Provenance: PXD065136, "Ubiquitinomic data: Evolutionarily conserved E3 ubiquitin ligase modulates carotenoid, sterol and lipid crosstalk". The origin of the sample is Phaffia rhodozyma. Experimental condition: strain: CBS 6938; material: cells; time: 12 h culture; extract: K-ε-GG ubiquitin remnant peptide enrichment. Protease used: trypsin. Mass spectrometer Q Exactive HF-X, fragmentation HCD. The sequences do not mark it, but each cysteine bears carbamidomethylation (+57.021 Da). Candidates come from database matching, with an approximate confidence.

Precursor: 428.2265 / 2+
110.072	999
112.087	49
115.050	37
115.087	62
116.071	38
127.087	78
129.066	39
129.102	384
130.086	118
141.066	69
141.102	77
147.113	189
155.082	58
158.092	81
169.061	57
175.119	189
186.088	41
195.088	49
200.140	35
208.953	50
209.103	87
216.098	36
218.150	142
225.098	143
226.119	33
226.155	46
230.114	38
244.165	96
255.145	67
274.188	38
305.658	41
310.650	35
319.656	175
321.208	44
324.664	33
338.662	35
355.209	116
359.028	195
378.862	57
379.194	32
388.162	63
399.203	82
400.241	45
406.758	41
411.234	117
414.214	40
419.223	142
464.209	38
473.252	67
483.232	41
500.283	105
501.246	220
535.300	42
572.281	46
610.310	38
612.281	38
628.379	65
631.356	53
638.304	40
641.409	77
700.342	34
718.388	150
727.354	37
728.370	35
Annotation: 147.113 y1 +K, 218.150 y2 +A, 355.209 y3 +H, 631.356 y5 +YI, 718.388 y6 +S, 225.098 b2 +HS, 388.162 b3 +Y, 501.246 b4 +I, 638.304 b5 +H, 319.656 b5²⁺, 129.102 y1-H2O, 130.086 y1-NH3, 200.140 y2-H2O, 483.232 b4-H2O, 310.650 b5-H2O²⁺, 473.252 a4, 610.310 a5, 419.223 prec-H2O²⁺, 209.103 int(HA), 414.214 int(YIH), 110.072 immonium H
ID: HSYIHAK (99%)
Theoretical neutral mass: 854.4399 Da | Intensity explained: 56% | Bonds covered: 6 of 6 | Observed mass: 854.438 Da